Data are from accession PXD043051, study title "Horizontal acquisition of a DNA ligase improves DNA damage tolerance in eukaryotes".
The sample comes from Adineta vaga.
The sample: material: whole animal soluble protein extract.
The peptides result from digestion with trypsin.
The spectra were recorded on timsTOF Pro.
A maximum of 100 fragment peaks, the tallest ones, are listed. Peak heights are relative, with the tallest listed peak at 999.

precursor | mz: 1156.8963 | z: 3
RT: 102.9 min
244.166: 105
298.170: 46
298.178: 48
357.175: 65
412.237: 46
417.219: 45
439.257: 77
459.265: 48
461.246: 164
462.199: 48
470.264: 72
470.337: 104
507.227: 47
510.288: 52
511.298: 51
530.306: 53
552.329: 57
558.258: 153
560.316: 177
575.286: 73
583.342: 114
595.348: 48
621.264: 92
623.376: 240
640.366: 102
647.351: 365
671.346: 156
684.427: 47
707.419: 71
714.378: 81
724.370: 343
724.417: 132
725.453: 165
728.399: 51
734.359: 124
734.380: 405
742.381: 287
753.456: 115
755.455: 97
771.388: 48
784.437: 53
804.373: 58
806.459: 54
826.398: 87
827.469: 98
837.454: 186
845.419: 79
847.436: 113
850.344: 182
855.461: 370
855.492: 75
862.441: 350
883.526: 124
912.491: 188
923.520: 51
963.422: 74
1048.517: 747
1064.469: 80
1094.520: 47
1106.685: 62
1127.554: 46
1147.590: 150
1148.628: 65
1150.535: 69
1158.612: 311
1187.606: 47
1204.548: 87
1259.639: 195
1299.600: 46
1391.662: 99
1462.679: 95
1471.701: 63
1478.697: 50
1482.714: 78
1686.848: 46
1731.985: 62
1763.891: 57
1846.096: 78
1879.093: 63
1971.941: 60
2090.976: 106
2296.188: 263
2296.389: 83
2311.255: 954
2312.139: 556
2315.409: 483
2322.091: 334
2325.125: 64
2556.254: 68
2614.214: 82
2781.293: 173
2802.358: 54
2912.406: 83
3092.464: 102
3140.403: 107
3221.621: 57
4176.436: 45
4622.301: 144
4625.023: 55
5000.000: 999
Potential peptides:
  TMPDILAIGFQEIC[Carbamidomethyl]DLTASNMVWQSSVNATR [0.90]
Precursor error: +4.2 ppm
Intensity explained: 38%
Backbone bonds with an ion: 14 of 30
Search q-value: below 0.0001
Measured neutral mass: 3467.667 Da
Stretches of unproven order: T1-I5, F10-Q11, E12-L16, T17-M21, N28-R31
Fragment annotation: int PDIL = 439.257; y4 = 461.246; int GFQE = 462.199; b5 = 558.258; y5 = 560.316; int PDILAI = 623.376; y6 = 647.351; b6 = 671.346; b7-H2O = 724.370; y7 = 734.380; b7 = 742.381; y15++ = 826.398; a8 = 827.469; b8-H2O = 837.454; y8-NH3 = 845.419; b8 = 855.461; y8 = 862.441; b9 = 912.491; y9 = 1048.517; y10 = 1147.590; b11 = 1187.606; y13-NH3 = 1462.679; b18-H2O = 1971.941; b21 = 2322.091; y23 = 2614.214; y25-NH3 = 2781.293